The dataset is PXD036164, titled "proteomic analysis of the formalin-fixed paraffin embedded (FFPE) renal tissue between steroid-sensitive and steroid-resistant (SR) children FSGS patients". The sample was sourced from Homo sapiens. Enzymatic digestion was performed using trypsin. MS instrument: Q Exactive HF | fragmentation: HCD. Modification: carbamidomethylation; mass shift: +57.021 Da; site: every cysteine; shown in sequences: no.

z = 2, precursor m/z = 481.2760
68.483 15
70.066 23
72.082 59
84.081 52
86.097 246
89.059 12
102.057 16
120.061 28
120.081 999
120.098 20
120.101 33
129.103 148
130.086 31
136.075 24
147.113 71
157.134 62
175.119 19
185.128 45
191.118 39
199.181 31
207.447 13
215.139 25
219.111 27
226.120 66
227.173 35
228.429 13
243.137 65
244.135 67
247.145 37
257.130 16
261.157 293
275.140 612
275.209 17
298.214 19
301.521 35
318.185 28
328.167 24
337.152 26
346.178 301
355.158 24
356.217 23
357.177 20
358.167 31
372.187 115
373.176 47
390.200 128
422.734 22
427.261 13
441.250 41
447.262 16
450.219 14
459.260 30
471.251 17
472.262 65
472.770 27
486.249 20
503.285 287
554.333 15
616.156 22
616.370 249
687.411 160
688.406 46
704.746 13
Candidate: (fo)-VFAILENK, strong, 85%; alternatively something else, very weak, 15%
Elemental formula: C45H72N10O13 | Calculated monoisotopic mass: 960.5280 Da | Mass error: +9.8 ppm | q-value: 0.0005 | Protein match: Tenascin (TNC, P24821) | Protein's organism: Homo sapiens | Measured neutral mass: 960.537 Da
Fragment assignments: 147.113 y1; 261.157 y2; 390.200 y3; 503.285 y4; 616.370 y5; 687.411 y6; 275.140 b2; 346.178 b3; 459.260 b4; 129.103 y1-H2O; 130.086 y1-NH3; 372.187 y3-H2O; 373.176 y3-NH3; 243.137 y4-H2O++; 257.130 b2-H2O; 328.167 b3-H2O; 441.250 b4-H2O; 554.333 b5-H2O; 247.145 a2; 318.185 a3; 157.134 int. AI-CO; 185.128 int. AI; 298.214 int. AIL; 356.217 int. ILE; 357.177 int. LEN; 427.261 int. AILE; 72.082 Imm-V; 84.081 Imm-K-NH3; 86.097 Imm-L/I; 102.057 Imm-E; 120.081 Imm-F